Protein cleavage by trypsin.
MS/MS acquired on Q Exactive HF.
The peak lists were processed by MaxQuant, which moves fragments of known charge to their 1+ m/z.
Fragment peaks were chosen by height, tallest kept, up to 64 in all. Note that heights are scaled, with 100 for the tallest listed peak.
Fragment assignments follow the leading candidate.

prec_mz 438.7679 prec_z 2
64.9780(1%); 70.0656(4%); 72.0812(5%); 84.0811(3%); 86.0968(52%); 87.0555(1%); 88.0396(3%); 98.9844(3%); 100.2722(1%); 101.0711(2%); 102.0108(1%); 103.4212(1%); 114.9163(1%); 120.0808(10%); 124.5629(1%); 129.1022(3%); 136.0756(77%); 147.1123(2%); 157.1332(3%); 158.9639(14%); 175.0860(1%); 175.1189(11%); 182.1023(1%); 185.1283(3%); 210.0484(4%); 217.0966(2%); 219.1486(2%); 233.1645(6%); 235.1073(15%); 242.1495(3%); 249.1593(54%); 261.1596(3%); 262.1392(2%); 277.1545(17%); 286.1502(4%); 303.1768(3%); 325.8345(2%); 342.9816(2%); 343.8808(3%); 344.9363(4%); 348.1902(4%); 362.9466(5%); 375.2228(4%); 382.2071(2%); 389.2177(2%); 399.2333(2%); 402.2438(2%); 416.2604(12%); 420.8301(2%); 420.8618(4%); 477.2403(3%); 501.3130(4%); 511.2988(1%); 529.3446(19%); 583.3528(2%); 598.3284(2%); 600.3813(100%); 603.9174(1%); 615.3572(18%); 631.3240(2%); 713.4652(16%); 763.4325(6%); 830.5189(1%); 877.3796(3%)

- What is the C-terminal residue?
  Arginine, written R.

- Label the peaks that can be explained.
  86.0968: imm(L/I); 101.0711: imm(Q); 136.0756: imm(Y); 157.1332: int(LA-CO); 175.1189: y1; 185.1283: int(LA); 242.1495: int(LQ); 249.1593: a2; 277.1545: b2; 286.1502: y2-NH3; 303.1768: y2; 348.1902: b3; 399.2333: y3-NH3; 416.2604: y3; 529.3446: y4; 583.3528: y5-NH3; 600.3813: y5; 713.4652: y6

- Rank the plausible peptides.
  1. YLALLQR | 99%